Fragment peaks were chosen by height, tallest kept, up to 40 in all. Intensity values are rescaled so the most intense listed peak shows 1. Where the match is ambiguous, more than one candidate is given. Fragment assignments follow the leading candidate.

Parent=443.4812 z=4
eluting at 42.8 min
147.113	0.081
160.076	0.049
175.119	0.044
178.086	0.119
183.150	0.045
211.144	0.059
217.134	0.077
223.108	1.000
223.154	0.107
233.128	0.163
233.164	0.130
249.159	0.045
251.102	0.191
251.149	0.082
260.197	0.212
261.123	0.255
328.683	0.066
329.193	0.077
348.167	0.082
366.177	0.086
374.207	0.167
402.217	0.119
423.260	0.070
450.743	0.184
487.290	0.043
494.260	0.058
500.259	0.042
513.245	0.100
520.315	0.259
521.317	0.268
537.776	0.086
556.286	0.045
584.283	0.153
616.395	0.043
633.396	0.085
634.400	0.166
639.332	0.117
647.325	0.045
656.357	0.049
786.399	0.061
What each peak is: 175.119 -> y1, 329.193 -> y3, 656.357 -> y7, 328.683 -> y7^2, 402.217 -> y8^2, 450.743 -> y9^2, 494.260 -> y10^2, 537.776 -> y11^2, 251.149 -> b2, 366.177 -> b3, 513.245 -> b4, 584.283 -> b5, 639.332 -> y7-NH3, 786.399 -> y8-NH3, 348.167 -> b3-H2O, 223.154 -> a2, 556.286 -> a5
Best match: HIDFALSSPFGGGRPGR [0.99]
Monoisotopic mass: 1769.8962 Da
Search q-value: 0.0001
Protein: Uncharacterized protein (MMYC01_208325, A0A175VY99)
Protein positions: 153-169

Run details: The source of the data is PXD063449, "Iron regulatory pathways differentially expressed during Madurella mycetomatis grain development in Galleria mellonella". The sample was sourced from Madurella mycetomatis. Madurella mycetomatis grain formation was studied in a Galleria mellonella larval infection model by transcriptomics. The sample: strain: MM55; material: mycelia; treatment: iron limitation; time: 7 days; medium: iron-deplete yeast nitrogen base with glucose and glutamine, pH 6.5; extract: SDS lysate, FASP tryptic digest. The peptides result from digestion with trypsin. The instrument in this experiment was Q Exactive; ions were fragmented by HCD.